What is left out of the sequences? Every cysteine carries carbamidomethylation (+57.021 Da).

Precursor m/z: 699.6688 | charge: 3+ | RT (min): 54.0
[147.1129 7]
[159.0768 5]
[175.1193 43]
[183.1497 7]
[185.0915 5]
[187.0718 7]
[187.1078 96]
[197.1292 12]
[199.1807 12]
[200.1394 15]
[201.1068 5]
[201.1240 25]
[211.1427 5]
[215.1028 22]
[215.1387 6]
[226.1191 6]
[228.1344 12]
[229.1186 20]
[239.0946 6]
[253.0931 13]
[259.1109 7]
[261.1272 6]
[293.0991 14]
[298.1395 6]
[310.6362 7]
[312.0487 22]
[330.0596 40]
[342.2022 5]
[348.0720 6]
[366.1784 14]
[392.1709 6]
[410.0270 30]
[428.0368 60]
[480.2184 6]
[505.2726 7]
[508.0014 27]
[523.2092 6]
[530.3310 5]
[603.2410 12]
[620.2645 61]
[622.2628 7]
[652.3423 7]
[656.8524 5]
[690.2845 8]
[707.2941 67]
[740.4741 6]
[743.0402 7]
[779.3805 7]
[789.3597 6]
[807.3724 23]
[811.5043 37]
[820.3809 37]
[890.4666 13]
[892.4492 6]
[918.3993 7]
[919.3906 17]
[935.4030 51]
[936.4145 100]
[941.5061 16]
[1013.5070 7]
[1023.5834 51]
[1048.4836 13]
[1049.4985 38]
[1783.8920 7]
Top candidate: DHLNGNGVEIIDISPMGCR
Chance of being right: 0.99
Modified residues: only the fixed ones
Chemical formula: C86H141N27O30S2
Cleavages seen: 13 of 18
Neutral mass: 2095.985 Da
Order not fixed by the main ion series: D1-H2, G5-V8, G17-C18
Identified fragments: 936.41 is b9, 707.29 is y6, 620.26 is y5, 935.40 is y8, 175.12 is y1, 1049.50 is b10, 820.38 is y7, 201.12 is int. IS, 807.37 is b8, 229.12 is int. VE, 919.39 is b9-NH3, 200.14 is int. LN-CO, 366.18 is b3, 253.09 is b2, 1048.48 is y9, 603.24 is y5-NH3, 228.13 is int. LN, 690.28 is b7-H2O, 310.64 is y5^2, 779.38 is b15-NH3^2, 918.40 is b9-H2O, 789.36 is b8-H2O, 480.22 is b4, 392.17 is y3, 523.21 is y4, 342.20 is int. VEI, 185.09 is int. SP

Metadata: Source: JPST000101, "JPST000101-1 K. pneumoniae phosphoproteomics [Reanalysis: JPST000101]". Sample organism: Klebsiella pneumoniae. Experimental condition: extract: phosphopeptide enrichment. Peptides were produced with trypsin as the protease. The peptides were measured on TripleTOF 5600.